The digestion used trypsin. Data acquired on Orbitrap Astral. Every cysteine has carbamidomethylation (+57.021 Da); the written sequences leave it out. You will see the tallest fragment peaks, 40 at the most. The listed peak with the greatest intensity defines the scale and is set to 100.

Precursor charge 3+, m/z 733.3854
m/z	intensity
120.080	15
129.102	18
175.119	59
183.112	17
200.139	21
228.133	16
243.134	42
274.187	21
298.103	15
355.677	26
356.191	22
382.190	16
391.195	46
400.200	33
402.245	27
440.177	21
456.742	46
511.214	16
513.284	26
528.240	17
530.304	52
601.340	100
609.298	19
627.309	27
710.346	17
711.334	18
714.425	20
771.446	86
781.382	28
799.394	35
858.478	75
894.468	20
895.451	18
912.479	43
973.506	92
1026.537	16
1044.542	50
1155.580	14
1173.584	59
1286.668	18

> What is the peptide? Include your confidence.
QVNDAVTALIEADSGLAQQVR, probability 99%

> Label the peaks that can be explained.
175.119 y1; 200.139 a2; 228.133 b2; 243.134 int(IE); 274.187 y2; 356.191 int(QQV); 402.245 y3; 440.177 b4-NH3; 511.214 b5-NH3; 528.240 b5; 530.304 y4; 601.340 y5; 609.298 b6-H2O; 627.309 b6; 710.346 b7-H2O; 711.334 b7-NH3; 714.425 y6; 771.446 y7; 781.382 b8-H2O; 799.394 b8; 858.478 y8; 894.468 b9-H2O; 895.451 b9-NH3; 912.479 b9; 973.506 y9; 1026.537 y10-H2O; 1044.542 y10; 1155.580 y11-H2O; 1173.584 y11; 1286.668 y12

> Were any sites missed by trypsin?
No missed cleavages.

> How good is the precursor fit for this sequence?
m/z (calc) = 733.3852; error = +0.2 ppm.